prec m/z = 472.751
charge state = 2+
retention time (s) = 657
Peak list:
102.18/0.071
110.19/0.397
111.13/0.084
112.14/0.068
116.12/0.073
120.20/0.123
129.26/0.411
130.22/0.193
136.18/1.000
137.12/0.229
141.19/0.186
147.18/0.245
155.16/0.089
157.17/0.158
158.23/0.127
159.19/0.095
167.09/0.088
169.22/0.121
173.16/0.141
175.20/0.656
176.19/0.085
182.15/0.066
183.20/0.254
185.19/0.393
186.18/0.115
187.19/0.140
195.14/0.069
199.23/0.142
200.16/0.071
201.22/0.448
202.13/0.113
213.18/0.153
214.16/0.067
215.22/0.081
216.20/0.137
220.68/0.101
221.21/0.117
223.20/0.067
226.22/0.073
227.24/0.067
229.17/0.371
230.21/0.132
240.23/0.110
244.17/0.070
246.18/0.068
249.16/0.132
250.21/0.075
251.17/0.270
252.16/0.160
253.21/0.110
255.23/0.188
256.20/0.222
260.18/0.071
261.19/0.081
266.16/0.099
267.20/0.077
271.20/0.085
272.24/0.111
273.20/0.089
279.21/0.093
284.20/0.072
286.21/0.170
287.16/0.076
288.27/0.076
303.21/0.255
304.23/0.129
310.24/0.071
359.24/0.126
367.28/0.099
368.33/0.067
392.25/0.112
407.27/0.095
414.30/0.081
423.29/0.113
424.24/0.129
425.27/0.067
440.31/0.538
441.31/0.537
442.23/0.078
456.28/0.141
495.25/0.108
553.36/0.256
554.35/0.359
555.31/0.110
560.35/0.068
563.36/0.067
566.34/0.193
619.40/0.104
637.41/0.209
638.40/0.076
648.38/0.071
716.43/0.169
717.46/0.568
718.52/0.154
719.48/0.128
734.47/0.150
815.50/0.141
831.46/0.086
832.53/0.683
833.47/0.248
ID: IDYLHQR
Confidence: 98%
Elemental formula: C42H65N13O12
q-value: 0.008
From protein: Apolipophorins (LOC408961, A0A7M7SQ18)
Location: 3173-3179
Precursor neutral mass: 943.487 Da
Order taken from the database: none
Ion assignments:
110.19: H immonium
136.18: Y immonium
157.17: y1-H2O
175.20: y1
201.22: a2
229.17: b2
286.21: y2-NH3
303.21: y2
392.25: b3
423.29: y3-NH3
440.31: y3
553.36: y4
716.43: y5
831.46: y6

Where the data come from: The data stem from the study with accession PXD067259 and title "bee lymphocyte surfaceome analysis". The specimen is from Apis mellifera. Conditions of this sample: material: hemocytes; extract: cell-surface tryptic shaving peptides. Enzyme: trypsin. Mass spectrometer: Orbitrap Exploris 240. Fragmentation method: HCD. Expect fragment mass errors of up to 0.5 m/z.